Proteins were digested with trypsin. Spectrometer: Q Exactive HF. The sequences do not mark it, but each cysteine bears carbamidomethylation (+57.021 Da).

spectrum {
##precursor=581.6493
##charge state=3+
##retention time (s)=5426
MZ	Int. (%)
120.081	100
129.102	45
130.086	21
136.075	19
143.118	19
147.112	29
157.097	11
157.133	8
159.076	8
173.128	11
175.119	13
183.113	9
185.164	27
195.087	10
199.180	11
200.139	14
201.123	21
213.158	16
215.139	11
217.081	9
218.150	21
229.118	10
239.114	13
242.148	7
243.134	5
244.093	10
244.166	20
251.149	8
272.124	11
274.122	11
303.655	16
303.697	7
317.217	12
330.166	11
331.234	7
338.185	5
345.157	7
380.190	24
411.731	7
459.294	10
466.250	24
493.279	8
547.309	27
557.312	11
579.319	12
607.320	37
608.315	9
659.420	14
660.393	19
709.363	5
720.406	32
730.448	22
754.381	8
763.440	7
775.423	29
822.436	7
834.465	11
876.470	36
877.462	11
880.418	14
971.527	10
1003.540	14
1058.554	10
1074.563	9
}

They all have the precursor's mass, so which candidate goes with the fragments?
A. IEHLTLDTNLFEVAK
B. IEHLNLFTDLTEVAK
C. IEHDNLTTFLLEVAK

B: IEHLNLFTDLTEVAK.

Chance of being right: 0.99
Fragment ions: 120.081 imm F, 129.102 y1-H2O, 130.086 y1-NH3, 147.112 y1, 200.139 y2-H2O, 201.123 y2-NH3, 215.139 a2, 217.081 int. TD, 218.150 y2, 229.118 int. DL, 243.134 b2, 251.149 int. HL, 317.217 y3, 330.166 int. TDL, 380.190 b3, 493.279 b4, 547.309 y5, 607.320 b5, 660.393 y6, 720.406 b6, 775.423 y7, 876.470 y8